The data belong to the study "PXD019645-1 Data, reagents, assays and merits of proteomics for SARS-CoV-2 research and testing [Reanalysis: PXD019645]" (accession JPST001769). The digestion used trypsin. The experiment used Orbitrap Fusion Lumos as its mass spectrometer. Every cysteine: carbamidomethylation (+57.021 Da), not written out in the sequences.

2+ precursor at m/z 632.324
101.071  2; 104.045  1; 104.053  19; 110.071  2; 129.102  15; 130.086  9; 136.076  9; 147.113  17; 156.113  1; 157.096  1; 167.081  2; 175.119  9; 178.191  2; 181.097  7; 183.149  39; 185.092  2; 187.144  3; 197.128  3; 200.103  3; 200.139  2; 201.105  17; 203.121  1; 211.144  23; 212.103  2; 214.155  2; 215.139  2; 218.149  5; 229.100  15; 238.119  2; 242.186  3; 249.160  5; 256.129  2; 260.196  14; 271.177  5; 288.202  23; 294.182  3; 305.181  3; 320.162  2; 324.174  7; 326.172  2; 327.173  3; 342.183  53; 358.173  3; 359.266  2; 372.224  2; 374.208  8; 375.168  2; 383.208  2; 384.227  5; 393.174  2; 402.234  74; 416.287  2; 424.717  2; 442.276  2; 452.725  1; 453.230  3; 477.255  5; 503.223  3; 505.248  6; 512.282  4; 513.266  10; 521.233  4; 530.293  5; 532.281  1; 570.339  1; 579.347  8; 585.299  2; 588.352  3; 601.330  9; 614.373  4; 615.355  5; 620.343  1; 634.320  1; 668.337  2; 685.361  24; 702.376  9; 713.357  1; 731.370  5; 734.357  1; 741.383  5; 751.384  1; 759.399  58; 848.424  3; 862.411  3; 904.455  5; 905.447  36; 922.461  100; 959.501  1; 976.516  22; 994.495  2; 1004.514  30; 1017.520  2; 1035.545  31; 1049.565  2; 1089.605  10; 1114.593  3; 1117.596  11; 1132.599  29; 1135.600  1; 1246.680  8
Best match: MPIYGTAQPSAK, very high, 99%
PTMs: none
Monoisotopic mass: 1262.6329 Da
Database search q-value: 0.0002
Observed mass: 1262.633 Da
Order not shown by the fragments: none
Peak annotations:
Q immonium 101.071
M immonium 104.053
y1-H2O 129.102
y1-NH3 130.086
Y immonium 136.076
y1 147.113
internal PS-CO 157.096
internal PS-H2O 167.081
internal PI-CO 183.149
internal PS 185.092
internal AQ 200.103
y2-H2O 200.139
a2 201.105
internal PI 211.144
y2 218.149
b2 229.100
internal PSA-H2O 238.119
internal PSA 256.129
y3 305.181
b3-H2O 324.174
b3 342.183
internal GTAQ 358.173
internal PIY 374.208
y4-H2O 384.227
internal YGTA 393.174
y4 402.234
y9-H2O 2+ 452.725
a4 477.255
b4 505.248
y5-H2O 512.282
y5-NH3 513.266
y5 530.293
y6 601.330
y7 702.376
b7 734.357
y8-H2O 741.383
y8 759.399
b8 862.411
y9-H2O 904.455
y9 922.461
y10 1035.545
y11-H2O 1114.593
y11 1132.599